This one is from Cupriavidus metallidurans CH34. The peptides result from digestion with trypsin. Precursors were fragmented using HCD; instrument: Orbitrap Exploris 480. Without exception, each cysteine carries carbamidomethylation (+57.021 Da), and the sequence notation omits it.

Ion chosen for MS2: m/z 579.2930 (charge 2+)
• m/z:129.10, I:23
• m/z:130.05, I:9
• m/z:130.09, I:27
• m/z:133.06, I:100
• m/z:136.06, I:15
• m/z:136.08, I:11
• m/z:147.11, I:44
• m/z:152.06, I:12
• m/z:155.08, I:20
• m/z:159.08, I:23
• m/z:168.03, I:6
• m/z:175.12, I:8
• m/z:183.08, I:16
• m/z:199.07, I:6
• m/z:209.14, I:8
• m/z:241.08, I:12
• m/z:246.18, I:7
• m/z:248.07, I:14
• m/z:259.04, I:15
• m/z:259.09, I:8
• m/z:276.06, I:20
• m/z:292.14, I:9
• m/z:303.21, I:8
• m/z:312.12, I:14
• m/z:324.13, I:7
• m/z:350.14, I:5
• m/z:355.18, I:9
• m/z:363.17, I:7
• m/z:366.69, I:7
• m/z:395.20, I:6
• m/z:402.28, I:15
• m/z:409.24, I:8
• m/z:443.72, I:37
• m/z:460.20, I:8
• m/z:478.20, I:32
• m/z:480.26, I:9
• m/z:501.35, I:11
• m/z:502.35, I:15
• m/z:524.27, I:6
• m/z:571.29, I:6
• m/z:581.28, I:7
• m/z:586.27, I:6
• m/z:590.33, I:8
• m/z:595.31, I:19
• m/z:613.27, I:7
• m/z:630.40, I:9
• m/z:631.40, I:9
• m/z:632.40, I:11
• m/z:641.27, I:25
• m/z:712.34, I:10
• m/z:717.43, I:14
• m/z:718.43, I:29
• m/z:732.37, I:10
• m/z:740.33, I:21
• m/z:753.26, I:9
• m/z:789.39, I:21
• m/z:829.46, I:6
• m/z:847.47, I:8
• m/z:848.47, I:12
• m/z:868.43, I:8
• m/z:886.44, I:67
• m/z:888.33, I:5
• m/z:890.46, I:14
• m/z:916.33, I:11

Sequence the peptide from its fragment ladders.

Given a precursor m/z of 579.2930 and a charge of 2+, the neutral mass equals 1156.571 Da.

Reading from the C-terminal end, the y series starts at water plus a proton (19.018):
y1 147.11: +128.09 = K
y2 303.21: +156.10 = R
y3 402.28: +99.07 = V
y4 501.35: +99.07 = V
y5 630.40: +129.05 = E
y6 717.43: +87.03 = S
Step from the last y ion to MH+: 440.15 = residues left unassigned

b ladder from the N-terminus, baseline proton = 1.007:
b 183.08: +182.07 = residues left unassigned
b 312.12: +129.04 = E

From b 312.12, y 717.43 and the neutral mass: 129.04 = E

What the steps support is <gap 182.07>EESEVVRK; they leave the rest open.

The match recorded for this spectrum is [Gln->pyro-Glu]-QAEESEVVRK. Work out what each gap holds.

[Gln->pyro-Glu]-QA accounts for the 182.07 gap (calc. 182.069).
The peptide's calculated mass is 1156.572 Da.

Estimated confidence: 0.99
Fragment ions: 129.10: y1-H2O, 130.09: y1-NH3, 147.11: y1, 155.08: a2, 183.08: b2, 303.21: y2, 312.12: b3, 402.28: y3, 501.35: y4, 630.40: y5, 717.43: y6